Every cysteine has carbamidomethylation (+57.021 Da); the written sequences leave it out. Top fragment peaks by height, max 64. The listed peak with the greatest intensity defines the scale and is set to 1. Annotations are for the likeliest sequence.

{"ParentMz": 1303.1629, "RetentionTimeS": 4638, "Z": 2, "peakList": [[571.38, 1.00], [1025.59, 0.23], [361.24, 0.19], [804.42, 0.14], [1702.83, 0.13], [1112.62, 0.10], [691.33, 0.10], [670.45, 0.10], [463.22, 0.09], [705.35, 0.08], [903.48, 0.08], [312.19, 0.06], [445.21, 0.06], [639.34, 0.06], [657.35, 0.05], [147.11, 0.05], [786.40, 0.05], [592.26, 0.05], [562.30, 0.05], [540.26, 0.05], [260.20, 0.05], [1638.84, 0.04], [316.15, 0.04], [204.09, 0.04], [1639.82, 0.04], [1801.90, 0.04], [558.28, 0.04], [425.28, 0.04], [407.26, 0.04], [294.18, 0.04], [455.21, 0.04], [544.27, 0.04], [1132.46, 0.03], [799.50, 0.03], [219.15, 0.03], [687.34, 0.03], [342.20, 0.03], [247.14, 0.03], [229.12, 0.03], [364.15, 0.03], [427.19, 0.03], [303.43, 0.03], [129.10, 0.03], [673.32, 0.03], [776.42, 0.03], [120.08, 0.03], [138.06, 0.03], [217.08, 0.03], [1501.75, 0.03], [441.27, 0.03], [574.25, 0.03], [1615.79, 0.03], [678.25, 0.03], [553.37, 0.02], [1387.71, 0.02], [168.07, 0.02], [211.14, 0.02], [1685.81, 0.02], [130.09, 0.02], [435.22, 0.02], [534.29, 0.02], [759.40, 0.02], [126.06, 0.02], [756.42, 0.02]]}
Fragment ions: [(147.11, "y1"), (260.20, "y2"), (361.24, "y3"), (571.38, "y5"), (670.45, "y6"), (799.50, "y7"), (1025.59, "y9"), (1112.62, "y10"), (1387.71, "y12"), (1501.75, "y13"), (1615.79, "y14"), (1702.83, "y15"), (1801.90, "y16"), (247.14, "b2"), (463.22, "b4"), (691.33, "b6"), (804.42, "b7"), (903.48, "b8"), (129.10, "y1-H2O"), (130.09, "y1-NH3"), (553.37, "y5-H2O"), (1638.84, "y15-CH4SO"), (1685.81, "y15-NH3"), (445.21, "b4-H2O"), (544.27, "b5-H2O"), (673.32, "b6-H2O"), (786.40, "b7-H2O"), (219.15, "a2"), (435.22, "a4"), (776.42, "a7"), (211.14, "int PI"), (217.08, "int SE"), (229.12, "int EV"), (294.18, "int PIT-H2O"), (312.19, "int PIT"), (316.15, "int SEV"), (342.20, "int VEL"), (364.15, "int FSE"), (425.28, "int PITL"), (441.27, "int VELV"), (455.21, "int PEEV"), (120.08, "immonium F")]
Match: VFSEVELVSNNM[Oxidation]QSPEEVPITLK (secure, 99%)
Modified residues: oxidation on M12; Bonds covered: 16 of 22; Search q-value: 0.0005; Organism: Mus musculus; Order taken from the database: V1-F2, S3-E4, V5-E6, M12-Q13, P15-E16, P19-I20

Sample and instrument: The study's record names Homo sapiens and Mus musculus. Proteins were digested with trypsin. Dissociation method: HCD.